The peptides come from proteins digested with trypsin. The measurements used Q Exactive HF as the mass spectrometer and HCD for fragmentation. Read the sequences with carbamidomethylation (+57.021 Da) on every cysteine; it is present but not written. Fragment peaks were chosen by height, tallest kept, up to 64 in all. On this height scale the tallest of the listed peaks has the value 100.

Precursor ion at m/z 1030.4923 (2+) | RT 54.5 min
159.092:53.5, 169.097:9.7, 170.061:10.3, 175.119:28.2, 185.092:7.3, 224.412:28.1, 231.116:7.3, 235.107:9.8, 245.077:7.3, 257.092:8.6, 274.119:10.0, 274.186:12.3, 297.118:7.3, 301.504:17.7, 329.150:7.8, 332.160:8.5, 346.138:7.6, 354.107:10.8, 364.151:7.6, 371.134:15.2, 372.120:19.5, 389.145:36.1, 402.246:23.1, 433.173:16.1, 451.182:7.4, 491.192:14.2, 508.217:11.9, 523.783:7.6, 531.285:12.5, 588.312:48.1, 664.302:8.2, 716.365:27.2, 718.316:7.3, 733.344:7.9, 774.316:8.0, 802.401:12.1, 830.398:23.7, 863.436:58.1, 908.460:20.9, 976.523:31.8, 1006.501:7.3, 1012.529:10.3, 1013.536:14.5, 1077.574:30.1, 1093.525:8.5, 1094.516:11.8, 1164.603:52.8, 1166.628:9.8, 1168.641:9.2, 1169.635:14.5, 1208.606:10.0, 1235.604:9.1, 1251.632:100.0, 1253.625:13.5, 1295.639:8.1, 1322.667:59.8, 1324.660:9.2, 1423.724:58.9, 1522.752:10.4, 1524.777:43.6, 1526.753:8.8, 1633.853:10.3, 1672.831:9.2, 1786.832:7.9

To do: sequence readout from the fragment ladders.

The neutral mass calculated from the precursor m/z 1030.4923 and charge 2+ is 2058.970 Da.

The y series goes from the C-terminus, and its starting value is water plus a proton (19.018):
y1 175.119: +156.101 = R
y2 274.186: +99.067 = V
y3 402.246: +128.060 = Q
y4 531.285: +129.039 = E
y5 588.312: +57.027 = G
y6 716.365: +128.053 = Q
y7 863.436: +147.071 = F
y8 976.523: +113.087 = L/I
y9 1077.574: +101.051 = T
y10 1164.603: +87.029 = S
y11 1251.632: +87.029 = S
y12 1322.667: +71.035 = A
y13 1423.724: +101.057 = T
y14 1524.777: +101.053 = T
Intact peptide (MH+) less the final y ion: 535.20 = residues left unassigned

b series, read from the N-terminus, beginning at a proton (1.007):
b2 274.119: +273.112 = possibly C(+57.02) + L/I, or S + W (order not shown)
b3 389.145: +115.026 = D

b 389.145 plus y 1524.777 differs from the neutral mass plus two protons by 147.06 = F

Together the steps give <gap 273.112>DFTTASSTLFQGEQVR, with each open stretch written as its mass. L is written for L/I.

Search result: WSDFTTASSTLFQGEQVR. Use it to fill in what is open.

273.112 = WS (calculated 273.111)
Peptide mass: 2058.965 Da (calculated).

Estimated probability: 0.99
Peak labels:
- y(11), 1251.632
- y(12), 1322.667
- y(13), 1423.724
- y(7), 863.436
- Imm-W, 159.092
- y(10), 1164.603
- y(5), 588.312
- y(14), 1524.777
- b(3), 389.145
- y(8), 976.523
- y(9), 1077.574
- y(1), 175.119
- y(6), 716.365
- y(3), 402.246
- b(3)-H2O, 371.134
- y(4), 531.285
- y(2), 274.186
- b(2), 274.119
- y(16), 1786.832
- DFT internal, 364.151
- DFT-H2O internal, 346.138
- SDFT internal, 451.182